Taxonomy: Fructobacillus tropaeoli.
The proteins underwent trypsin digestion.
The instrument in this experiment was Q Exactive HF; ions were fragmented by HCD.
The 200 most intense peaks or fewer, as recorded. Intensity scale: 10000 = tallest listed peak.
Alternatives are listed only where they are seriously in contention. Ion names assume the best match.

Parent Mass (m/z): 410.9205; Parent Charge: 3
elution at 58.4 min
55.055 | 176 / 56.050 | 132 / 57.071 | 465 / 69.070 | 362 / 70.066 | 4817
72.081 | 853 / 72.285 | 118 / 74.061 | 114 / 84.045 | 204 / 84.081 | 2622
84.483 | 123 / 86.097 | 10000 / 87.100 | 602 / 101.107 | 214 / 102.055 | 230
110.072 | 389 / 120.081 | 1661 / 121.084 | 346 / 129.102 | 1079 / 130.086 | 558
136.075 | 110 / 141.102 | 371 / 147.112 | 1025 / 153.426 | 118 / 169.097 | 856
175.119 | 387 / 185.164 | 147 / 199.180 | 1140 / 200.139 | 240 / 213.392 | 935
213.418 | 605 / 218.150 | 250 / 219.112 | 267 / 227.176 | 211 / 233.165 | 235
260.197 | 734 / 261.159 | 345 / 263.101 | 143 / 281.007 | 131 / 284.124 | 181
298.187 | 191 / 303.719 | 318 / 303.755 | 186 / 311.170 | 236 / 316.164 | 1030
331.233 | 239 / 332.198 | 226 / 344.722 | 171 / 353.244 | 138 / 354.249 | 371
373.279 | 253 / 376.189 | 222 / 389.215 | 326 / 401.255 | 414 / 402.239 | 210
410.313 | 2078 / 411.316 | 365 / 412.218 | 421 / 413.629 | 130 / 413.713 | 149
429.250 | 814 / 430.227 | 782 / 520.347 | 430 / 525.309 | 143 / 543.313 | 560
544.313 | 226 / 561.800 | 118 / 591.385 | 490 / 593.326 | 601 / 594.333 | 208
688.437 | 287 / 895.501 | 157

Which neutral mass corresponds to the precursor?
1229.740 Da; that is (m/z − 1.00728) times 3.

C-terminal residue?
Lysine (K).

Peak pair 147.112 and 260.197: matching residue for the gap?
That is a gap of 113.085, so it matches leucine or isoleucine (L/I) (residue mass 113.084).

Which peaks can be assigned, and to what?
147.112 y(1), 74.061 y(1)(2+), 260.197 y(2), 373.279 y(3), 520.347 y(4), 591.385 y(5), 688.437 y(6), 344.722 y(6)(2+), 200.139 b(2), 430.227 b(4), 543.313 b(5), 129.102 y(1)-18, 130.086 y(1)-17, 101.107 a(1), 141.102 internal-PA-28, 169.097 internal-PA, 199.180 internal-II-28, 219.112 internal-AF, 227.176 internal-II, 233.165 internal-FI-28, 261.159 internal-FI, 316.164 internal-PAF, 332.198 internal-AFI, 429.250 internal-LPAF, 70.066 imm. P, 84.045 imm. E-18, 84.081 imm. K-17, 86.097 imm. L/I, 102.055 imm. E, 120.081 imm. F, 87.100 imm. L/I isotope, 121.084 imm. F isotope, 544.313 b(5) isotope

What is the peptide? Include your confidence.
- KATELPAFIIK - 99%

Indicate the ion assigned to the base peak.
m/z 86.097 is due to imm. L/I, that is, the immonium ion of leucine or isoleucine.

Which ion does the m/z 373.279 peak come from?
m/z 373.279 = y(3); the last 3 residues (IIK), charge 1+.

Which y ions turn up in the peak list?
y1, y2, y3, y4, y5 and y6.

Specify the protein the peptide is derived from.
UDP-galactopyranose mutase (Glf) (R53137_KAKDMLNK_00475, A0ABM9MQX2), residues 171 to 181; the same sequence is also encoded elsewhere (other genes: 1).